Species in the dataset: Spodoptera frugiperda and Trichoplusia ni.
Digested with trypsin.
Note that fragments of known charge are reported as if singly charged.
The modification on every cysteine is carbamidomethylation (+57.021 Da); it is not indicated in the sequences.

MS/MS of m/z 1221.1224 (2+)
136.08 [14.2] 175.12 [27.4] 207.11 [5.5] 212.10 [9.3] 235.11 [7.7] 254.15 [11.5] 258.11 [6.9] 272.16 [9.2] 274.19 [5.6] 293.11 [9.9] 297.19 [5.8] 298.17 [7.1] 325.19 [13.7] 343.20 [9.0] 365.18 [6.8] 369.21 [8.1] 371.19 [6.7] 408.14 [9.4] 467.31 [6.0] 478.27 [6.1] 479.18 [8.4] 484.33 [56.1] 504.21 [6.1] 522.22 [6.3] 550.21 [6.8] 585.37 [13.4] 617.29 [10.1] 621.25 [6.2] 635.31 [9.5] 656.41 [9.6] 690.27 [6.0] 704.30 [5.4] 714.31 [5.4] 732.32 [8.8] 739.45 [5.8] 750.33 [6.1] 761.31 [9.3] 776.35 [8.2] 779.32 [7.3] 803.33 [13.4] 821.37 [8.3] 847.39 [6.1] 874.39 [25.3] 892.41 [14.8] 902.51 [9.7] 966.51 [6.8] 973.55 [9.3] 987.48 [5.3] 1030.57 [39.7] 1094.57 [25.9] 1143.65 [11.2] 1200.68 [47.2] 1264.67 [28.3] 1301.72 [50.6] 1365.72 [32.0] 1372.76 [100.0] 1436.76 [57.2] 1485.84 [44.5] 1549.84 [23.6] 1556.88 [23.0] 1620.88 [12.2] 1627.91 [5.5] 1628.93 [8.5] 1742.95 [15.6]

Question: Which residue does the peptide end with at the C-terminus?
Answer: Arginine, written R.

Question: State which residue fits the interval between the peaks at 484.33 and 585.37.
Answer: A residue mass of 101.05, that of threonine (T), matches the observed gap of 101.04.

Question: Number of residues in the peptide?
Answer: The peptide is 24 residues long.

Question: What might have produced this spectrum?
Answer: LGTAYEDAAIATGLGAYM(ox)ATPLVR (confidence 0.99)

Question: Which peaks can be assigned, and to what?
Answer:
136.08 → imm. Y
175.12 → y1
207.11 → internal AY-CO
235.11 → internal AY
254.15 → b3-H2O
258.11 → internal DAA
272.16 → b3
274.19 → y2
293.11 → internal YE
325.19 → b4-H2O
343.20 → b4
371.19 → internal DAAI
408.14 → internal YED
479.18 → internal AYED
484.33 → y4
585.37 → y5
617.29 → b6-H2O
635.31 → b6
656.41 → y6
732.32 → b7-H2O
739.45 → y7-CH4SO
750.33 → b7
821.37 → b8
874.39 → b9-H2O
892.41 → b9
902.51 → y8-CH4SO
966.51 → y8
973.55 → y9-CH4SO
987.48 → b10-H2O
1030.57 → y10-CH4SO
1094.57 → y10
1143.65 → y11-CH4SO
1200.68 → y12-CH4SO
1264.67 → y12
1301.72 → y13-CH4SO
1365.72 → y13
1372.76 → y14-CH4SO
1436.76 → y14
1485.84 → y15-CH4SO
1549.84 → y15
1556.88 → y16-CH4SO
1620.88 → y16
1627.91 → y17-CH4SO
1742.95 → y18-CH4SO

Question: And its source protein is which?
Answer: Proteasome subunit beta (LOC118279861, A0A2H1W6J7, Spodoptera frugiperda), residues 174 to 197.

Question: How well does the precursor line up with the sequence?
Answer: The theoretical m/z is 1221.1227, which gives an error of -0.2 ppm.

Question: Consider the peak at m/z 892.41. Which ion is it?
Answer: m/z 892.41 = b9; the first 9 residues (LGTAYEDAA), charge 1+.

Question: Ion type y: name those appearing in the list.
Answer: y1, y2, y4, y5, y6, y8, y10, y12, y13, y14, y15 and y16.